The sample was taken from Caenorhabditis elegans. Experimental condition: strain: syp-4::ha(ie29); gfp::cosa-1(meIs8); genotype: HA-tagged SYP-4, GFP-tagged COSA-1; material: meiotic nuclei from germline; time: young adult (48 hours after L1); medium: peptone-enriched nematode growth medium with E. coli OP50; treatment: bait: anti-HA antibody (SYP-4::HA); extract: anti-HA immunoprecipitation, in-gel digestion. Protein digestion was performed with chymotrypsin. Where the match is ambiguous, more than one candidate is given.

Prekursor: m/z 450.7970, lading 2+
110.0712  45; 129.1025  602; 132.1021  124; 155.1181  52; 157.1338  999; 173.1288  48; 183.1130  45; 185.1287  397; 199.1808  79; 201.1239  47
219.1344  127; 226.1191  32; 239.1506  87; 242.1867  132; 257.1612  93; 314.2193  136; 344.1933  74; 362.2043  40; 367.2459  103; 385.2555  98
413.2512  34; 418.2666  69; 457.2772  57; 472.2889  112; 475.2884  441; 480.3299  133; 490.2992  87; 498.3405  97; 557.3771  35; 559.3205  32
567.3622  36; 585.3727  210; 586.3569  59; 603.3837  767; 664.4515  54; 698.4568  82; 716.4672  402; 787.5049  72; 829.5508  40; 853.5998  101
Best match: AIIKGKASL 99%
PTMs: none
Calculated mass: 899.5804 Da
Intensity explained: 70%
Backbone bonds with an ion: 7 of 8
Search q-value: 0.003
From protein: Large ribosomal subunit protein eL8 (rpl-7A, Q966C6)
Organism: Caenorhabditis elegans
Neutral mass: 899.579 Da
Fragment ions: 132.1021 = y1, 219.1344 = y2, 418.2666 = y4, 475.2884 = y5, 603.3837 = y6, 716.4672 = y7, 829.5508 = y8, 185.1287 = b2, 201.1239 = y2-H2O, 457.2772 = y5-H2O, 585.3727 = y6-H2O, 586.3569 = y6-NH3, 698.4568 = y7-H2O, 664.4515 = b7-H2O, 157.1338 = a2, 242.1867 = IK internal, 257.1612 = GKA internal, 314.2193 = KGK internal, 344.1933 = GKAS internal, 385.2555 = KGKA internal